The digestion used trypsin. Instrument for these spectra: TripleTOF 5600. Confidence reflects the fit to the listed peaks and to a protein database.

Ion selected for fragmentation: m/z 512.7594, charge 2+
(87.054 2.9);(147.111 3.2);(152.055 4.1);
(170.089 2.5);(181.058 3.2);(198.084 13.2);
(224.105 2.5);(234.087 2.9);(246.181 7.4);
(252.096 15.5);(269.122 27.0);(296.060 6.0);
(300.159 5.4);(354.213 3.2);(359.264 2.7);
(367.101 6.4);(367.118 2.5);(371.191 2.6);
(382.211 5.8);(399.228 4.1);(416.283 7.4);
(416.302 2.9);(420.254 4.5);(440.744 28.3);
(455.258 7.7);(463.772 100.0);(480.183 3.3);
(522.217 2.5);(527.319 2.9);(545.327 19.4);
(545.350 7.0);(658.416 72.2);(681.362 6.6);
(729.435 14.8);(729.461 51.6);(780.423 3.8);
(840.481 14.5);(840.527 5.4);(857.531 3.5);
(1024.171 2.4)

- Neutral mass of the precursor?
  1023.504 Da; that is (m/z − 1.00728) times 2.

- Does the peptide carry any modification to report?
  Yes, the peptide bears phosphorylation on S1.

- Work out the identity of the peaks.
  147.111 y1 | 198.084 b2-H3PO4 | 246.181 y2 | 269.122 b3-H3PO4 | 296.060 b2 | 359.264 y3 | 367.101 b3 | 371.191 internal AIEG | 382.211 b4-H3PO4 | 416.283 y4 | 420.254 y8-H2O(2+) | 463.772 p-H3PO4(2+) | 480.183 b4 | 527.319 y5-H2O | 545.327 y5 | 658.416 y6 | 681.362 b7-H3PO4 | 729.461 y7 | 780.423 b8-H3PO4 | 840.481 y8-NH3

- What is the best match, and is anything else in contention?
  S(ph)QAIEGLVK, firm